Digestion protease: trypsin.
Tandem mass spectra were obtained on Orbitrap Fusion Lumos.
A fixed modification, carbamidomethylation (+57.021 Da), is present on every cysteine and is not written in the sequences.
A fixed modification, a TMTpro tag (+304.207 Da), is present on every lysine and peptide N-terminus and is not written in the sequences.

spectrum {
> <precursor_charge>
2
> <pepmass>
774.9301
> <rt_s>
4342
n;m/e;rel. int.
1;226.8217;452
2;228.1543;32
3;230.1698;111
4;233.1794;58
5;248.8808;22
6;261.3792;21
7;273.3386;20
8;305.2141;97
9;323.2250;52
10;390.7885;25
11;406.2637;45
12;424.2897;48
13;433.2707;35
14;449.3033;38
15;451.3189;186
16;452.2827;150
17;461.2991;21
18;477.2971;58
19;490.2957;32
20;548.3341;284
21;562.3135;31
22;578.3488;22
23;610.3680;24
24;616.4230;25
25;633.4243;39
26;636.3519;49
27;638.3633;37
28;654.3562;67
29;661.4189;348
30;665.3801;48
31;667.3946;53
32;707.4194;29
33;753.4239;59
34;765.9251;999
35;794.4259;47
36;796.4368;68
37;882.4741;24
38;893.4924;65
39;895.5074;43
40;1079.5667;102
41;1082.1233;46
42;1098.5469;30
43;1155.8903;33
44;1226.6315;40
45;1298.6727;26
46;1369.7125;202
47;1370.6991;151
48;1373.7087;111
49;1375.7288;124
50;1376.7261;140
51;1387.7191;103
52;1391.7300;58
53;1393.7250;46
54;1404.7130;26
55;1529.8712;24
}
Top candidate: FW(ox)VESEK, 90%
Molecular formula: C60[13C]14H111N11[15N]4O20
Calculated monoisotopic mass: 1547.8481 Da
Precursor error: -1.6 ppm
Bond coverage: 5 of 6
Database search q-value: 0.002
Neutral mass: 1547.846 Da
Order taken from the database: S5-E6
Fragment assignments:
* 305.2141 = intact tag
* 424.2897 = a1
* 451.3189 = y1
* 452.2827 = b1
* 636.3519 = b2-18
* 654.3562 = b2
* 667.3946 = y3
* 753.4239 = b3
* 765.9251 = precursor-18^2
* 796.4368 = y4
* 882.4741 = b4
* 895.5074 = y5
* 1079.5667 = y6-18
* 1098.5469 = b6